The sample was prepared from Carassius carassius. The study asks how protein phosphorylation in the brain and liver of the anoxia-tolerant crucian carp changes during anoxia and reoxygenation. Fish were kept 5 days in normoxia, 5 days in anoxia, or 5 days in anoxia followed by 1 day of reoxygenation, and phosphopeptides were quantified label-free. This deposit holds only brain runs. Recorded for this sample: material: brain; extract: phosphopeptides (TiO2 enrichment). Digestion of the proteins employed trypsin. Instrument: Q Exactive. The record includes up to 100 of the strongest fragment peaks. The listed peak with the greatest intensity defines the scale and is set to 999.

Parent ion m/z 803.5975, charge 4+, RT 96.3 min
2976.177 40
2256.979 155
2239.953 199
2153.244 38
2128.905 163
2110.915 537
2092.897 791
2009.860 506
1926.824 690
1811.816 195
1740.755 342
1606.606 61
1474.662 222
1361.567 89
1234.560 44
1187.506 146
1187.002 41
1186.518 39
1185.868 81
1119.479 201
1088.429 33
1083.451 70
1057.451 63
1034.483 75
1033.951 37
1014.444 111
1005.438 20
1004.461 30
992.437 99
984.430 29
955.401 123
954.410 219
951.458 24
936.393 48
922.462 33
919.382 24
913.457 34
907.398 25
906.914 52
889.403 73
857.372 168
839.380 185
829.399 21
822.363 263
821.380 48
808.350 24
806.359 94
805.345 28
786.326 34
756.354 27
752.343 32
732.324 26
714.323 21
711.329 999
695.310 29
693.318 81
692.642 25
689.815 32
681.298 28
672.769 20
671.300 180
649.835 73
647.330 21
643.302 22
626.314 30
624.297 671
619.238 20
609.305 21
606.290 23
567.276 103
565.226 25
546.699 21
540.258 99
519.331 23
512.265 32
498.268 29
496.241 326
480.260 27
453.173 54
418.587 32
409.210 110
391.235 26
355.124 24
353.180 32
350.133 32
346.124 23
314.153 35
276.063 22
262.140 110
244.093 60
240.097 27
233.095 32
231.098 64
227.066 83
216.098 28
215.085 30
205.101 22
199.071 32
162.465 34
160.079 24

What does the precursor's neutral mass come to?
By the relation M = (m/z − 1.00728) × 4, M is 3210.361 Da.

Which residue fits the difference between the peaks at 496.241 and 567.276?
The step is 71.035; alanine (A) has residue mass 71.037 and matches it.

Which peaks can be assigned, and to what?
262.14 [y2] | 409.21 [y3] | 496.24 [y4] | 567.28 [y5] | 624.30 [y6] | 711.33 [y7] | 839.38 [y8] | 954.41 [y9] | 1083.45 [y10] | 2092.90 [y19] | 233.10 [b2] | 540.26 [b5] | 671.30 [b6] | 857.37 [b7] | 1004.46 [b8] | 1119.48 [b9] | 1361.57 [b11] | 681.30 [b11++] | 1474.66 [b12] | 806.36 [b13++] | 1740.76 [b14] | 1811.82 [b15] | 1926.82 [b16] | 1014.44 [b17++] | 2128.91 [b18] | 1187.00 [b20++] | 606.29 [y6-H2O] | 693.32 [y7-H2O] | 821.38 [y8-H2O] | 822.36 [y8-NH3] | 936.39 [y9-H2O] | 215.09 [b2-H2O] | 314.15 [b3-H2O] | 672.77 [b11-NH3++] | 955.40 [b16-NH3++] | 2009.86 [b17-H2O] | 1005.44 [b17-H2O++] | 2110.92 [b18-H2O] | 2239.95 [b19-H2O] | 205.10 [a2] | 512.27 [a5] | 643.30 [a6] | 216.10 [internal QS] | 231.10 [internal TE] | 244.09 [internal DQ] | 346.12 [internal TED] | 350.13 [internal SFD] | 453.17 [internal HEAD]

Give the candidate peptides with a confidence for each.
MTVAHMWFDNQIHEADTTEDQSGASFDK (confident, 99%)